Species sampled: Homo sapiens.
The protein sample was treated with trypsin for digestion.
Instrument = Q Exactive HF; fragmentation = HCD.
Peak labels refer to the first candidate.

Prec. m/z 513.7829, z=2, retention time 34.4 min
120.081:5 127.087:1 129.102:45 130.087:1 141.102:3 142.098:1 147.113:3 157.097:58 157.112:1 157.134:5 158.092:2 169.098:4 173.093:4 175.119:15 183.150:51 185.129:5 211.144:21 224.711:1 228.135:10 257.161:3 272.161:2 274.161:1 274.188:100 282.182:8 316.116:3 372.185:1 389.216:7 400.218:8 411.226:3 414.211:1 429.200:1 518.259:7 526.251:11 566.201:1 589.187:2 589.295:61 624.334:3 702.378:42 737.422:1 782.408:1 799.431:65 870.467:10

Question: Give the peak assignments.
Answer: 175.119 = y1 +R, 274.188 = y2 +V, 389.216 = y3 +D, 518.259 = y4 +E, 589.295 = y5 +A, 702.378 = y6 +L, 799.431 = y7 +P, 400.218 = y7 2+, 870.467 = y8 +A, 157.097 = b1 +[+43.0058]-L, 228.135 = b2 +A, 158.092 = y1-NH3, 257.161 = y2-NH3, 372.185 = y3-NH3, 782.408 = y7-NH3, 129.102 = a1, 141.102 = AP-CO internal, 157.134 = LA-CO internal, 169.098 = AP internal, 183.150 = PL-CO internal, 185.129 = LA internal, 211.144 = PL internal, 282.182 = APL internal, 316.116 = AED internal, 411.226 = PLAE internal, 429.200 = LAED internal, 526.251 = PLAED internal

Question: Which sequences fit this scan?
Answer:
  [+43.0058]-LAPLAEDVR [90%]

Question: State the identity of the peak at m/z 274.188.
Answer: The peak at m/z 274.188 is assigned to y2, which represents the last 2 residues (VR), charge 1+.

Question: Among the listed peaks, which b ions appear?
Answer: b1 and b2.

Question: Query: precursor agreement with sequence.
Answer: Since the calculated m/z is 513.7826, the error works out to +0.7 ppm.

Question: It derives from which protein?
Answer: Apolipoprotein A-IV (APOA4, P06727), residues 267 to 275.